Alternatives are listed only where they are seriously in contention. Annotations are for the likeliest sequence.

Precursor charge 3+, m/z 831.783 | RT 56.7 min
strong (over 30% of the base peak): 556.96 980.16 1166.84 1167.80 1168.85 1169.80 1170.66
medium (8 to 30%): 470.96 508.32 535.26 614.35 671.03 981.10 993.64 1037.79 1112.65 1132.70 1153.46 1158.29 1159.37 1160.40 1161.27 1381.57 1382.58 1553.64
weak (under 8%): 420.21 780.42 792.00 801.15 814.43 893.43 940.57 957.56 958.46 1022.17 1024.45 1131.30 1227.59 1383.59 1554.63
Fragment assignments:
508.32,y2
940.57,y3
470.96,y3²⁺
1112.65,y5
556.96,y5²⁺
1227.59,y6
614.35,y6²⁺
671.03,y7²⁺
801.15,y9²⁺
980.16,y13²⁺
1037.79,y14²⁺
420.21,b1
535.26,b2
780.42,b5
893.43,b6
1024.45,b7
1153.46,b8
1381.57,b10
1553.64,b12
993.64,b13²⁺
1022.17,b14²⁺
792.00,y9-H2O²⁺
1382.58,b10 13C
1554.63,b12 13C
ID: (+304.21)-DDGSTLMEIDGDK(+304.21)GK(+304.21) (0.99)
Calculated mass: 2492.3250 Da
Share of listed intensity explained: 47%
Bond coverage: 11 of 14
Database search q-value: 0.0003
Protein match: Actin-like protein 6A (ACTL6A, O96019)
Observed mass: 2492.327 Da
Order not shown by the fragments: G3-T5, G11-D12

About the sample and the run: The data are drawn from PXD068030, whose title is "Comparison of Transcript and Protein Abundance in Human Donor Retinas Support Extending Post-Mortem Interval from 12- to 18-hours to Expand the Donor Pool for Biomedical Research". The sample was sourced from Homo sapiens. Enzyme used for proteolysis: trypsin. Setup: Orbitrap Eclipse, CID. Fragment tolerance: 0.5 m/z.